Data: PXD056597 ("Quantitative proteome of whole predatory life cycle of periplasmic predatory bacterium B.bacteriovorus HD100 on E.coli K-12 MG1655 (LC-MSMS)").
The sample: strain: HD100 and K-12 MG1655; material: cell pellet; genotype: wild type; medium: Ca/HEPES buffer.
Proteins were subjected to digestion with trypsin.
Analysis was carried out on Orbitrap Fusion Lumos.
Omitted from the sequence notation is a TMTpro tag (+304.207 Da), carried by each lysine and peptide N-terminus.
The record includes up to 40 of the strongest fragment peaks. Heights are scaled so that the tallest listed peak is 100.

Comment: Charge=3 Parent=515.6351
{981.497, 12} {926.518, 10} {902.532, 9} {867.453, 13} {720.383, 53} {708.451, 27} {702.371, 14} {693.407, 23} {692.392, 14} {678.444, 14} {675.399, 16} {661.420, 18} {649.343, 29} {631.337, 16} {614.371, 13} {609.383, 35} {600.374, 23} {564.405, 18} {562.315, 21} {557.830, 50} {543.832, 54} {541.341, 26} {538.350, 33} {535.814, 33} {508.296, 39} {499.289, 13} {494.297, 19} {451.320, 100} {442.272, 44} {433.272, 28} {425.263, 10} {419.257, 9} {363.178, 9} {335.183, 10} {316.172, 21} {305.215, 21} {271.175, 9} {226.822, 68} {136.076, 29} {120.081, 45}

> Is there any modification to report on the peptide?
No, nothing to report.

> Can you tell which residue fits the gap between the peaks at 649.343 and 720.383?
Observed difference: 71.040. Matching residue: alanine (A). Residue mass: 71.037.

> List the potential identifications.
QESAFNLK (0.99)

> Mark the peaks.
451.320 [y1] | 720.383 [b4] | 120.081 [imm. F] | 649.343 [b3] | 433.272 [b1] | 305.215 [cleaved tag] | 562.315 [b2] | 661.420 [y3-NH3] | 564.405 [y2] | 631.337 [b3-H2O] | 702.371 [b4-H2O] | 678.444 [y3] | 692.392 [a4] | 867.453 [b5] | 981.497 [b6]
Probably co-isolated: EGIRPGTVIYDPAGHVAIIHR/5 at m/z 515.89, with 425.263 [y3] | 609.383 [y5] | 708.451 [y6] | 902.532 [y8]